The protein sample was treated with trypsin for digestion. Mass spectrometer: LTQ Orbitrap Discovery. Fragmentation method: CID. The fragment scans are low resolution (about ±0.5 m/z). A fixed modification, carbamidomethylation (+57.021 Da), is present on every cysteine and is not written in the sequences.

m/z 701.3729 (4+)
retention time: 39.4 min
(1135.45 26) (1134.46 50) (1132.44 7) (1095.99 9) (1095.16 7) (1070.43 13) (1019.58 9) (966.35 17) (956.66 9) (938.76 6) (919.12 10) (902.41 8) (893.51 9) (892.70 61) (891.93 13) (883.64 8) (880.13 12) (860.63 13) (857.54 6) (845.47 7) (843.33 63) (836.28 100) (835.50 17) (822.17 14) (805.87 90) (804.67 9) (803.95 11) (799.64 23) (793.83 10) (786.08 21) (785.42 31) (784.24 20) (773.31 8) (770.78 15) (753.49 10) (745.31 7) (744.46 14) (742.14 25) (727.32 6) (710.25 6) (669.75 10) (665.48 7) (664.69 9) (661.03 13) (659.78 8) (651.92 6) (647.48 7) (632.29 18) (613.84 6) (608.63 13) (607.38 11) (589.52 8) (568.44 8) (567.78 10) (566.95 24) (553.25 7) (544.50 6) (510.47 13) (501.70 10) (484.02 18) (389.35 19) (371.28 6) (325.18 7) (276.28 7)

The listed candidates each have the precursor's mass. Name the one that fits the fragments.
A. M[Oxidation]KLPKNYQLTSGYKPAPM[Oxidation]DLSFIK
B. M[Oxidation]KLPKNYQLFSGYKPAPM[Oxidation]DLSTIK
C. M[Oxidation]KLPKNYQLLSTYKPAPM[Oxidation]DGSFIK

A
The b and y ions that match come to 28 for A, 20 for B and 16 for C.

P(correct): 99%
Peak labels: 836.28 (y15²⁺); 805.87 (y21³⁺); 843.33 (y22³⁺); 892.70 (y16²⁺); 1134.46 (y10); 785.42 (y14²⁺); 1135.45 (y10 isotope); 742.14 (y13²⁺); 566.95 (b9²⁺); 799.64 (b21³⁺ or y21-H2O³⁺); 389.35 (b3 or y3-H2O); 484.02 (y8²⁺); 966.35 (y8); 770.78 (b13²⁺ or b20³⁺); 661.03 (b11²⁺); 510.47 (b8²⁺); 607.38 (y5); 919.12 (b16²⁺); 1019.58 (b8); 956.66 (y17²⁺); 883.64 (b15²⁺ or y16-H2O²⁺); 773.31 (y20³⁺); 276.28 (b2); 1132.44 (b9); 1095.16 (y19²⁺); 371.28 (b3-H2O)